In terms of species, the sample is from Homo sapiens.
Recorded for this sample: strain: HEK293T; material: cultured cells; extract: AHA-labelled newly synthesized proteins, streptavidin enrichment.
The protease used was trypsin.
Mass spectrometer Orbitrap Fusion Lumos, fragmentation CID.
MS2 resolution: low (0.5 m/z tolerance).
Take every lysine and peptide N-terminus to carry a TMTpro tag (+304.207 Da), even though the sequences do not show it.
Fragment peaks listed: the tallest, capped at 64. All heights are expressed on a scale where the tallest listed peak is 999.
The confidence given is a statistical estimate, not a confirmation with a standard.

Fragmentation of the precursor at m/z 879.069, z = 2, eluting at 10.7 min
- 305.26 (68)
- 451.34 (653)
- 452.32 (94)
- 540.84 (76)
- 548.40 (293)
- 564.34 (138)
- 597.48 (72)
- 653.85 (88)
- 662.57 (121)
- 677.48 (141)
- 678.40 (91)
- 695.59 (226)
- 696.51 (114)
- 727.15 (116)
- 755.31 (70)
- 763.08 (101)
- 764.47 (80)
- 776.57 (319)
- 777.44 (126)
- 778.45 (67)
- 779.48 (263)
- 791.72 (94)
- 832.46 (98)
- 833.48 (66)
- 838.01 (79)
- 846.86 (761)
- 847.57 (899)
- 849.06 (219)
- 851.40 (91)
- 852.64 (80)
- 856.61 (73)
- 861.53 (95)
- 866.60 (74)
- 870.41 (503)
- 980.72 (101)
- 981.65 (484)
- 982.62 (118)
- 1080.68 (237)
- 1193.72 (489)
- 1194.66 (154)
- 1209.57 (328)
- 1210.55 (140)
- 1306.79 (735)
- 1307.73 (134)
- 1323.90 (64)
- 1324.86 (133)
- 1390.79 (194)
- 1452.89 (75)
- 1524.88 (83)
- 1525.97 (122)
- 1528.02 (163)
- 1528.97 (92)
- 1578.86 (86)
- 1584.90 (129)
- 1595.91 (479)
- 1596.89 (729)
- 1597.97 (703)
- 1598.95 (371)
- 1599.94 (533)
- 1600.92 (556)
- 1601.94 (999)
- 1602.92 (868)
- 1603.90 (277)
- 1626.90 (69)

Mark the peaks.
y1 +K	451.34
y2 +I	564.34
y3 +L	677.48
y4 +V	776.57
y6 +KD	1323.90
y6^2	662.57
b2 +EK	866.60
b3 +D	981.65
b4 +V	1080.68
b4^2	540.84
b5 +L	1193.72
b5^2	597.48
b6 +I	1306.79
parent-18^2	870.41
y1 13C	452.32
y4 13C	777.44
b3 13C	982.62
b5 13C	1194.66
b6 13C	1307.73

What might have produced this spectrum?
EKDVLIK
Estimated probability: 98%

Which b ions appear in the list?
b2, b3, b4, b5 and b6.

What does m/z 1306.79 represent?
The peak at m/z 1306.79 is the ion b6, which here means the first 6 residues (EKDVLI), charge 1+.

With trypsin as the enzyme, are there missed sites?
1 found, after K2.